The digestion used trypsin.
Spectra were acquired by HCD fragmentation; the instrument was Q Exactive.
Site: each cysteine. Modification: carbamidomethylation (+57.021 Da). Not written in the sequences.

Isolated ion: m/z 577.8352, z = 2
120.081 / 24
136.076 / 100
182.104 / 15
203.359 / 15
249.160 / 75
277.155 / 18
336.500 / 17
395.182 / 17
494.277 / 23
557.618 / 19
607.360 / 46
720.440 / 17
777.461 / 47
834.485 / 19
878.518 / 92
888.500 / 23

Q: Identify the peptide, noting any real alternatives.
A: LYTGLIQGQR(+6), 99%

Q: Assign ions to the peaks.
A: 136.076 imm. Y | 878.518 y8 | 249.160 a2 | 777.461 y7 | 607.360 y5 | 494.277 y4 | 277.155 b2 | 720.440 y6

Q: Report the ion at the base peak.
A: What appears at m/z 136.076 is imm. Y, namely the immonium ion of tyrosine.

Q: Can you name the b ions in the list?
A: b2.